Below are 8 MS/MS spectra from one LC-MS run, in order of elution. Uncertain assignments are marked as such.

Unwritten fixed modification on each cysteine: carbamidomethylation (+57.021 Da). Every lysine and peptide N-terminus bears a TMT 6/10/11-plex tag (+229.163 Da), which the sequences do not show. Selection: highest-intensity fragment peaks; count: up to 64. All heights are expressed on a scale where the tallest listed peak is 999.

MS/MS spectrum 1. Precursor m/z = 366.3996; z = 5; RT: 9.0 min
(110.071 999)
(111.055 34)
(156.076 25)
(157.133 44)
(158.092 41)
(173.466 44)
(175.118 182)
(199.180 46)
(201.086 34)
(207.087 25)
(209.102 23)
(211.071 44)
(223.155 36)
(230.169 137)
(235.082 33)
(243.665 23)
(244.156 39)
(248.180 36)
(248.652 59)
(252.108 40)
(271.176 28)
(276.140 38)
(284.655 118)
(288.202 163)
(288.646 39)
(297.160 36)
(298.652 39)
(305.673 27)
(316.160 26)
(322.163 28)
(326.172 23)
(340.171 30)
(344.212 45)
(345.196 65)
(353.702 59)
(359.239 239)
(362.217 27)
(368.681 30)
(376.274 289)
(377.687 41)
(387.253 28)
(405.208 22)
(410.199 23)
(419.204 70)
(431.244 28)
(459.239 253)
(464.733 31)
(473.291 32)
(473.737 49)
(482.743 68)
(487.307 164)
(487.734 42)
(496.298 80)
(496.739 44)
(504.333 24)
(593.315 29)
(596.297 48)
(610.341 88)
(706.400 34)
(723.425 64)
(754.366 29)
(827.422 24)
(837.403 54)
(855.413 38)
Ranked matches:
1) N(deam)NHTGTHILNHALR: moderate, 70%
2) NN(deam)HTGTHILNHALR: very weak, 25%
These differ only in where the modification sits.
Source protein: Alanine--tRNA ligase (ALA1, G0SF58)
Observed mass: 1826.962 Da
Fragment assignments for the first candidate: y1+ at 175.118; y2+ at 288.202; y3+ at 359.239; y4+ at 496.298; y4++ at 248.652; y5+ at 610.341; y5++ at 305.673; y6+ at 723.425; y6++ at 362.217; b1+ at 345.196; b2+ at 459.239; b3+ at 596.297; b3++ at 298.652; b5+ at 754.366; b5++ at 377.687; b6+ at 855.413; b7++ at 496.739; y1-NH3+ at 158.092; y2-NH3+ at 271.176; y5-NH3+ at 593.315; y5-NH3++ at 297.160; y6-NH3+ at 706.400; y6-NH3++ at 353.702; b4-H2O++ at 340.171; b5-H2O++ at 368.681; b6-H2O+ at 837.403; b6-H2O++ at 419.204; b7-H2O++ at 487.734; a2+ at 431.244; a6+ at 827.422; HA internal at 209.102; NH internal at 252.108; imm. H at 110.071; tag ion at 230.169

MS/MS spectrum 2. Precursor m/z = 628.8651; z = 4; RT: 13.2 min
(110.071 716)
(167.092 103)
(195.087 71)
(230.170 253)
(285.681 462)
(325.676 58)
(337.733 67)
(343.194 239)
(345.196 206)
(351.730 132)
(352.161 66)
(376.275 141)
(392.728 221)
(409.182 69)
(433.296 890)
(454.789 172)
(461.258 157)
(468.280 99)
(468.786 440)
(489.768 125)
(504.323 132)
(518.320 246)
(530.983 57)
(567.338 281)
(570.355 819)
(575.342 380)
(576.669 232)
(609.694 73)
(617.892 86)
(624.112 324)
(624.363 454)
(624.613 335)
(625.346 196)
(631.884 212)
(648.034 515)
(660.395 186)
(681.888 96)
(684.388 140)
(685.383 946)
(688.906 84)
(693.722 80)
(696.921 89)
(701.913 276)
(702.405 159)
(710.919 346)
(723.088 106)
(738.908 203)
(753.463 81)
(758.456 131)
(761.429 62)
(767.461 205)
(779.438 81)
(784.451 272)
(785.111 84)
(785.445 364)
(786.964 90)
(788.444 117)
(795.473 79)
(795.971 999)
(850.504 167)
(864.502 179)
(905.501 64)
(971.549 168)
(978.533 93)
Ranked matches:
1) DKPHVNIGTIGHVDHGK as its M+1 isotope: very strong, 99%
Intensity explained: 86%
Bonds covered: 15 of 16
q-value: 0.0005
Source protein: Elongation factor Tu (CTHT_0065730, G0SGB5)
Observed mass: 2511.431 Da (M+1 peak)
Fragment assignments: y1+ at 376.275; y2+ at 433.296; y3+ at 570.355; y3++ at 285.681; y4+ at 685.383; y4++ at 343.194; y5+ at 784.451; y5++ at 392.728; y6++ at 461.258; y7+ at 978.533; y7++ at 489.768; y10++ at 625.346; y11++ at 681.888; y12++ at 738.908; y13++ at 788.444; y15++ at 905.501; y16+++ at 723.088; b1+ at 345.196; b2++ at 351.730; b4++ at 468.786; b5++ at 518.320; b6++ at 575.342; b7++ at 631.884; b8++ at 660.395; b9++ at 710.919; b10++ at 767.461; b11++ at 795.971; b11+++ at 530.983; b12++ at 864.502; b12+++ at 576.669; b13+++ at 609.694; b14++ at 971.549; b14+++ at 648.034; b15+++ at 693.722; y13-H2O++ at 779.438; b9-H2O++ at 701.913; b9-NH3++ at 702.405; b10-H2O++ at 758.456; b11-H2O++ at 786.964; precursor-H2O++++ at 624.112; precursor-NH3++++ at 624.363; GH-CO internal at 167.092; GH internal at 195.087; HVD internal at 352.161; GHVD internal at 409.182; imm. H at 110.071; tag ion at 230.170; precursor-NH3++++ 13C at 624.613

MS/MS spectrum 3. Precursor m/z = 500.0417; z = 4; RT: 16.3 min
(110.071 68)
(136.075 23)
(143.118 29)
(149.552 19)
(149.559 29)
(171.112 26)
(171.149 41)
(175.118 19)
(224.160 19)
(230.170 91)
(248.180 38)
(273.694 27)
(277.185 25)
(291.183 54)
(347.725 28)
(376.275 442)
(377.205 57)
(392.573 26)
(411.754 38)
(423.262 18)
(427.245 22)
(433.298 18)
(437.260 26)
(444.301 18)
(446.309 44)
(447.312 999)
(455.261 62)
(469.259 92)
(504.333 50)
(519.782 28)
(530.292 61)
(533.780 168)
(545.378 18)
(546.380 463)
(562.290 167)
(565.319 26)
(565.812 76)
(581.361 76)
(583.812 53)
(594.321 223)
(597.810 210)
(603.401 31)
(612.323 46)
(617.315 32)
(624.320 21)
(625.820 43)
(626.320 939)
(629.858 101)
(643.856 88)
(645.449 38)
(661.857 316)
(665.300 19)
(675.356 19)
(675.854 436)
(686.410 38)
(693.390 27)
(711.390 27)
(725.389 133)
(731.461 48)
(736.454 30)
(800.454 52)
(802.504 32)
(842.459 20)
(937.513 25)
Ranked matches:
1) M(ox)PLVGGHEGAGVVVAK as its M+2 isotope: very strong, 99%
Intensity explained: 70%
Bonds covered: 12 of 15
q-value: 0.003
Source protein: alcohol dehydrogenase (CTHT_0004620, G0RXX4)
Observed mass: 1996.138 Da (M+2 peak)
Fragment assignments: y1+ at 376.275; y2+ at 447.312; y2++ at 224.160; y3+ at 546.380; y3++ at 273.694; y4+ at 645.449; b1+ at 377.205; b4+ at 686.410; b6+ at 800.454; b7+ at 937.513; b7++ at 469.259; b8++ at 533.780; b9++ at 562.290; b10++ at 597.810; b11++ at 626.320; b12++ at 675.854; b13++ at 725.389; b6-CH4SO+ at 736.454; b11-H2O++ at 617.315; VA-CO internal at 143.118; VA internal at 171.112; imm. H at 110.071; tag ion at 230.170

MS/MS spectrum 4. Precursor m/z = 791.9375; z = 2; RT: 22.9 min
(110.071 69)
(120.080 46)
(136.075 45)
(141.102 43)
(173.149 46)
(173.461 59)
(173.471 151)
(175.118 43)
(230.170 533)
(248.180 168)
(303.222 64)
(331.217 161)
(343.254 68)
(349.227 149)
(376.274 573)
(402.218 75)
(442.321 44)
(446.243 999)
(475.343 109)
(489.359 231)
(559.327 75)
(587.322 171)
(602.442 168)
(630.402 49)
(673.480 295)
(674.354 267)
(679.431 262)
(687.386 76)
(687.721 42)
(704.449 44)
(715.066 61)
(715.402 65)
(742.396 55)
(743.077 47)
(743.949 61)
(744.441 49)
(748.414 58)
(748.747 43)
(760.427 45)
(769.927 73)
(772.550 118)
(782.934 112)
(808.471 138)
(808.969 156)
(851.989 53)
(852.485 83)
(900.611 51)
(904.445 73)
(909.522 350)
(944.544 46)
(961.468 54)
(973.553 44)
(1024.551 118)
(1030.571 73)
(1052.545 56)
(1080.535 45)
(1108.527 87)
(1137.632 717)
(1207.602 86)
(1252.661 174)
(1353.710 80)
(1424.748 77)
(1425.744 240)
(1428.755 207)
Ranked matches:
1) TN(deam)LDTEGFVK: very strong, 99%
Intensity explained: 57%
Bonds covered: 9 of 9
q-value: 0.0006
Source protein: Dihydrolipoamide dehydrogenase (CTHT_0048590, G0SB20)
Observed mass: 1581.860 Da
Fragment assignments: y1+ at 376.274; y2+ at 475.343; y4+ at 679.431; y5+ at 808.471; y6+ at 909.522; y7+ at 1024.551; y8+ at 1137.632; y9+ at 1252.661; b1+ at 331.217; b2+ at 446.243; b3+ at 559.327; b4+ at 674.354; b6+ at 904.445; b7+ at 961.468; b8+ at 1108.527; b9+ at 1207.602; a1+ at 303.222; a8+ at 1080.535; precursor-H2O++ at 782.934; imm. F at 120.080; tag ion at 230.170

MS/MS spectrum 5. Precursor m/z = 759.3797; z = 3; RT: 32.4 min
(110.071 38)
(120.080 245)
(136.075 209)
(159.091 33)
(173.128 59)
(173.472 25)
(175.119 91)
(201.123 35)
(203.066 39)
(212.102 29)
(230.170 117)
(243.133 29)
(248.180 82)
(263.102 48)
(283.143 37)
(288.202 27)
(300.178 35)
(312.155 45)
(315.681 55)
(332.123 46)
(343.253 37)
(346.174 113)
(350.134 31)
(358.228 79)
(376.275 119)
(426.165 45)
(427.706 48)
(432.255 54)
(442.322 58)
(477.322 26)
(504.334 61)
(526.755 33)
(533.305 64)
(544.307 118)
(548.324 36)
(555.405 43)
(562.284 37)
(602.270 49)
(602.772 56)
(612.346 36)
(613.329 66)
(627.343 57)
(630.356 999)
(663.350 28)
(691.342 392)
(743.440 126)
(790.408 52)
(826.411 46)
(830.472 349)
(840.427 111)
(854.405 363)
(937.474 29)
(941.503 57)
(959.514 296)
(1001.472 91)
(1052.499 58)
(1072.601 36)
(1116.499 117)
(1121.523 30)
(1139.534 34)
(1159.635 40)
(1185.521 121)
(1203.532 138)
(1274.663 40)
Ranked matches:
1) QWM(ox)YFDSLESLPTSVAR as its M+1 isotope: very strong, 99%
Intensity explained: 81%
Bonds covered: 14 of 16
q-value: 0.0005
Source protein: peptidylprolyl isomerase (CTHT_0030680, G0S447)
Observed mass: 2275.117 Da (M+1 peak)
Fragment assignments: y1+ at 175.119; y4+ at 432.255; y5+ at 533.305; y6+ at 630.356; y6++ at 315.681; y7+ at 743.440; y8+ at 830.472; y9+ at 959.514; y10+ at 1072.601; y11+ at 1159.635; y12+ at 1274.663; b1+ at 358.228; b2+ at 544.307; b3+ at 691.342; b4+ at 854.405; b5+ at 1001.472; b6+ at 1116.499; b7+ at 1203.532; y6-H2O+ at 612.346; y6-NH3+ at 613.329; y9-H2O+ at 941.503; b3-CH4SO+ at 627.343; b4-CH4SO+ at 790.408; b5-CH4SO+ at 937.474; b6-CH4SO+ at 1052.499; b7-CH4SO+ at 1139.534; b7-H2O+ at 1185.521; a3+ at 663.350; a4+ at 826.411; SL-CO internal at 173.128; SL internal at 201.123; DS internal at 203.066; LE internal at 243.133; FD internal at 263.102; FDS-H2O internal at 332.123; FDS internal at 350.134; YFD internal at 426.165; imm. F at 120.080; imm. Y at 136.075; imm. W at 159.091; tag ion at 230.170

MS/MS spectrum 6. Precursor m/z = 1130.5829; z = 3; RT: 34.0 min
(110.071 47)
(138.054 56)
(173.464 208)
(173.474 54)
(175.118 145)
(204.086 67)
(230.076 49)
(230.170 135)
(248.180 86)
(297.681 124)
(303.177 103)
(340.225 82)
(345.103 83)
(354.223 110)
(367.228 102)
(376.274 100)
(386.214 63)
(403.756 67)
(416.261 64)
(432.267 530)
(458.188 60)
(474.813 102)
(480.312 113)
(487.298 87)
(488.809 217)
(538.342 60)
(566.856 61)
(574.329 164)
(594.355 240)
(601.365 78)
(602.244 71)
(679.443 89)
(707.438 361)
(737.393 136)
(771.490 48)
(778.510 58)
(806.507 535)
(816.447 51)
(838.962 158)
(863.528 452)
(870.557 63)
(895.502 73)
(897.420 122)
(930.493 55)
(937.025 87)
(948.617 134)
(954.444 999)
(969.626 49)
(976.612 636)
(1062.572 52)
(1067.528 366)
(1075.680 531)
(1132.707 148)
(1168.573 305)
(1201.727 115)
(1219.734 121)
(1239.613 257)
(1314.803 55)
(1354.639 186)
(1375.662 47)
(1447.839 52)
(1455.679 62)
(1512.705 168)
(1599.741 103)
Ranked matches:
1) HLNIVGLVGSIDNDLSGTDATIGCYSALQR as its M+1 isotope: very strong, 99%
Intensity explained: 87%
Bonds covered: 27 of 29
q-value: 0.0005
Source protein: ATP-dependent 6-phosphofructokinase (CTHT_0014530, G0S1R4)
Observed mass: 3388.727 Da (M+1 peak)
Fragment assignments: y1+ at 175.118; y2+ at 303.177; y3+ at 416.261; y4+ at 487.298; y5+ at 574.329; y6+ at 737.393; y7+ at 897.420; y8+ at 954.444; y9+ at 1067.528; y10+ at 1168.573; y11+ at 1239.613; y12+ at 1354.639; y13+ at 1455.679; y14+ at 1512.705; y15+ at 1599.741; b1+ at 367.228; b2+ at 480.312; b3+ at 594.355; b3++ at 297.681; b4+ at 707.438; b4++ at 354.223; b5+ at 806.507; b5++ at 403.756; b6+ at 863.528; b6++ at 432.267; b7+ at 976.612; b7++ at 488.809; b8+ at 1075.680; b8++ at 538.342; b9+ at 1132.707; b9++ at 566.856; b10+ at 1219.734; b12+ at 1447.839; b14++ at 838.962; b15++ at 895.502; b10-H2O+ at 1201.727; b10-H2O++ at 601.365; b11-H2O+ at 1314.803; a4+ at 679.443; a5+ at 778.510; a7+ at 948.617; DN internal at 230.076; DND internal at 345.103; IDND internal at 458.188; imm. H at 110.071; tag ion at 230.170

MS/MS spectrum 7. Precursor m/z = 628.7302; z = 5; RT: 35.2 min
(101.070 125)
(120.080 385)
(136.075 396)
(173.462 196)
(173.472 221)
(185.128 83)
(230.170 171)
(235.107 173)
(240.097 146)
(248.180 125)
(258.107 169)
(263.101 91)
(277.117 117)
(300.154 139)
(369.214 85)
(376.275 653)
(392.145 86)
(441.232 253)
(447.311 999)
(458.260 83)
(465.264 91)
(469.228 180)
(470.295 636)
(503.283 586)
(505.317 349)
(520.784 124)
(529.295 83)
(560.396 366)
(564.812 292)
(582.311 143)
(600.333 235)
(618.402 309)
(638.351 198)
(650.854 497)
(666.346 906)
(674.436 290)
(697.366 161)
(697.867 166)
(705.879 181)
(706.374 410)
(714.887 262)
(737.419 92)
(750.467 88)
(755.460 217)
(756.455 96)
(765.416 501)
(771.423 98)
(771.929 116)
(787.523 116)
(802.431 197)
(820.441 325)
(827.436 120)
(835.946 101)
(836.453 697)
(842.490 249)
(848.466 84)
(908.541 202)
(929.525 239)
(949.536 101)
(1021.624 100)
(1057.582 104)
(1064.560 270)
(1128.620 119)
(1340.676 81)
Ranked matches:
1) LCYVALDFEQEIQTAAQSSHLEK as its M+1 isotope: very strong, 99%
Intensity explained: 67%
Bonds covered: 20 of 22
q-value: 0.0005
Source protein: Actin (CTHT_0062070, G0SE15)
Observed mass: 3138.615 Da (M+1 peak)
Fragment assignments: y1+ at 376.275; y2+ at 505.317; y3+ at 618.402; y4+ at 755.460; y5+ at 842.490; y6+ at 929.525; y6++ at 465.264; y7+ at 1057.582; y7++ at 529.295; y8+ at 1128.620; y8++ at 564.812; y9++ at 600.333; y10++ at 650.854; y11++ at 714.887; y12++ at 771.423; y13++ at 835.946; b2+ at 503.283; b3+ at 666.346; b4+ at 765.416; b5+ at 836.453; b6+ at 949.536; b7+ at 1064.560; b9+ at 1340.676; y7-NH3++ at 520.784; y11-H2O++ at 705.879; y11-NH3++ at 706.374; y13-NH3++ at 827.436; a3+ at 638.351; a4+ at 737.419; AL internal at 185.128; DF-CO internal at 235.107; EQ-H2O internal at 240.097; EQ internal at 258.107; DF internal at 263.101; FE internal at 277.117; ALD internal at 300.154; DFE internal at 392.145; imm. Q at 101.070; imm. F at 120.080; imm. Y at 136.075; tag ion at 230.170; y12++ 13C at 771.929

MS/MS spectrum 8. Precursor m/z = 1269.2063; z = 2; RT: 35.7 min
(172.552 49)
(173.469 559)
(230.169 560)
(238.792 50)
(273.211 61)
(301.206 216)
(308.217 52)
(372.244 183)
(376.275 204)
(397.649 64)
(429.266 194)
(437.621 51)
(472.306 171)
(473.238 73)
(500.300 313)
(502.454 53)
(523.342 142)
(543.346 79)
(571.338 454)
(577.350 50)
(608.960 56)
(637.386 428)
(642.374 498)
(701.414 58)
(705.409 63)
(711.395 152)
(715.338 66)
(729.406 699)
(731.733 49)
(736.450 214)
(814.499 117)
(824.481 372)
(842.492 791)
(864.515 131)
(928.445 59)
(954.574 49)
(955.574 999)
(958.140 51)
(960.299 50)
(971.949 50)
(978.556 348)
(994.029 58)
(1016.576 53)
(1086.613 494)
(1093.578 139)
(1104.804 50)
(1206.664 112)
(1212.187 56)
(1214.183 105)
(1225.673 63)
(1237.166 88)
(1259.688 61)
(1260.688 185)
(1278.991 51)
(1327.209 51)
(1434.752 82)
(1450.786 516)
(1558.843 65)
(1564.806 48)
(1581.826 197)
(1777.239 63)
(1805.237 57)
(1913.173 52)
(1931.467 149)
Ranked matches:
1) AAGAAASLIMPFLDNQVNFK as its M+1 isotope: very strong, 99%
Intensity explained: 78%
Bonds covered: 18 of 19
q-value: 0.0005
Source protein: Putative proteasome protein (CTHT_0010260, G0S0J7)
Observed mass: 2536.398 Da (M+1 peak)
Fragment assignments: y1+ at 376.275; y2+ at 523.342; y3+ at 637.386; y4+ at 736.450; y5+ at 864.515; y6+ at 978.556; y7+ at 1093.578; y8+ at 1206.664; y10+ at 1450.786; y11+ at 1581.826; b1+ at 301.206; b2+ at 372.244; b3+ at 429.266; b4+ at 500.300; b5+ at 571.338; b6+ at 642.374; b7+ at 729.406; b8+ at 842.492; b9+ at 955.574; b10+ at 1086.613; b14+ at 1558.843; y11-NH3+ at 1564.806; b7-H2O+ at 711.395; b8-H2O+ at 824.481; a1+ at 273.211; a4+ at 472.306; a5+ at 543.346; a7+ at 701.414; a8+ at 814.499; precursor-H2O++ at 1259.688; PFLD internal at 473.238; PFLDNQ internal at 715.338; tag ion at 230.169

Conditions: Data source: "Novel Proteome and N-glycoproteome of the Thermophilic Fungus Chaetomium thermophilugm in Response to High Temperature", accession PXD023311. The specimen is from Thermochaetoides thermophila. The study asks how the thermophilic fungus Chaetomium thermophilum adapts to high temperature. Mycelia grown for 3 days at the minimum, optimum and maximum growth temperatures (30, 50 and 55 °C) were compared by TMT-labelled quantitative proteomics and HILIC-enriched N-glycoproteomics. Sample details: strain: CGMCC 3.17990; material: mycelium; medium: CCM medium; time: 3 days growth; temperature: 30, 50 and 55 °C mixed in one TMT set; fraction: 9. The proteins underwent trypsin digestion. Acquired on Q Exactive Plus with HCD.